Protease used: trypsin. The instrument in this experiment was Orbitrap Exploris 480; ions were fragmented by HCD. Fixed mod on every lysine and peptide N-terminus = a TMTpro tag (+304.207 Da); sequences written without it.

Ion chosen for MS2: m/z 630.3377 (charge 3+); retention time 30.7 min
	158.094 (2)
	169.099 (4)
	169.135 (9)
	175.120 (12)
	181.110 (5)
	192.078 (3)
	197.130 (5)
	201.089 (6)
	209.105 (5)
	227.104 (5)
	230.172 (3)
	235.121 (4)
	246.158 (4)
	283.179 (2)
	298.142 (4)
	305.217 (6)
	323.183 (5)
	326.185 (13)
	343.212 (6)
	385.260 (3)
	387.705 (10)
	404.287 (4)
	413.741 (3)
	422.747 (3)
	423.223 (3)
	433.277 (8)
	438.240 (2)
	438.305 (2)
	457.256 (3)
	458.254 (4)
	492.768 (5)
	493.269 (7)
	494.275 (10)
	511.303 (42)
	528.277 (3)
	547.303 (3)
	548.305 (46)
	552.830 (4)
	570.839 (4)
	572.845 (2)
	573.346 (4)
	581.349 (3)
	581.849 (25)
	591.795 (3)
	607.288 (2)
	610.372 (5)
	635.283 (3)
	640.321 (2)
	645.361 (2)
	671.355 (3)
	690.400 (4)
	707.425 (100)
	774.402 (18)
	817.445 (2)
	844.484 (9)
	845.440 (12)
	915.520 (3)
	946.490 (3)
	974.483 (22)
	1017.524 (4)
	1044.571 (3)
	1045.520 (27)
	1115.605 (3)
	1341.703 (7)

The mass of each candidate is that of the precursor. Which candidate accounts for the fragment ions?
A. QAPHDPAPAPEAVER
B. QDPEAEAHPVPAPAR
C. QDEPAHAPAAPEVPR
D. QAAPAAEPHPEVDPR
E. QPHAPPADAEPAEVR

B

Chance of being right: 99%
Peak identities:
707.425 → y_7
548.305 → b_2
511.303 → y_5
1045.520 → b_7
974.483 → b_6
774.402 → b_4
326.185 → y_3-NH3
175.120 → y_1
845.440 → b_5
494.275 → y_5-NH3
844.484 → y_8
169.135 → PV-CO internal
433.277 → b_1
1341.703 → y_13
343.212 → y_3
201.089 → EA internal
305.217 → whole tag
227.104 → PE internal
209.105 → AH internal
610.372 → y_6
181.110 → AH-CO internal
197.130 → PV internal
246.158 → y_2
1017.524 → a_7
169.099 → PA internal
235.121 → HP internal
690.400 → y_7-NH3
298.142 → PEA internal
946.490 → a_6
915.520 → y_9
1115.605 → y_11
671.355 → y_13++
422.747 → y_8++
591.795 → b_8++
1044.571 → y_10
635.283 → PEAEAH internal
817.445 → a_5
640.321 → b_9++
645.361 → b_3
158.094 → y_1-NH3